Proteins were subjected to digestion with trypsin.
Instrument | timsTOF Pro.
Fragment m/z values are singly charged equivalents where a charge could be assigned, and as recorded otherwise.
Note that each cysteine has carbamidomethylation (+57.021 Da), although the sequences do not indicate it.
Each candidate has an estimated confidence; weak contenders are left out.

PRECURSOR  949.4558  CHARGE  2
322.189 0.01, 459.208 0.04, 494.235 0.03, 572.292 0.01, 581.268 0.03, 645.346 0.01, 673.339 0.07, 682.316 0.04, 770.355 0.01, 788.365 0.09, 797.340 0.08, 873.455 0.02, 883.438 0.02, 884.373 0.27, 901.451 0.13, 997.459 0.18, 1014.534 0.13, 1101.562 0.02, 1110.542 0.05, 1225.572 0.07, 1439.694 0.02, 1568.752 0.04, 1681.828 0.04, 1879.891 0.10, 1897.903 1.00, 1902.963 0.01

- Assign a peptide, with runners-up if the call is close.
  {"TDLEK(hib)DIISDTSGDFR": "90%"}

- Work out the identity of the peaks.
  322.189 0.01 [y2+], 459.208 0.04 [b4+], 494.235 0.03 [y4+], 572.292 0.01 [internal DLEK(hib)], 581.268 0.03 [y5+], 645.346 0.01 [a5+], 673.339 0.07 [b5+], 682.316 0.04 [y6+], 770.355 0.01 [b6-H2O+], 788.365 0.09 [b6+], 797.340 0.08 [y7+], 873.455 0.02 [a7+], 883.438 0.02 [b7-H2O+], 884.373 0.27 [y8+], 901.451 0.13 [b7+], 997.459 0.18 [y9+], 1014.534 0.13 [b8+], 1101.562 0.02 [b9+], 1110.542 0.05 [y10+], 1225.572 0.07 [y11+], 1439.694 0.02 [y12+], 1568.752 0.04 [y13+], 1681.828 0.04 [y14+], 1879.891 0.10 [none], 1897.903 1.00 [prec+], 1902.963 0.01 [none]

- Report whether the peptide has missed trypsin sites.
  Missed cleavages: none.

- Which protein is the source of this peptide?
  Annexin A2 (Anxa2, P07356), residues 153 to 168.

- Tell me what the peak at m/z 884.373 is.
  The m/z 884.373 peak is y8+, meaning the last 8 residues (SDTSGDFR), charge 1+.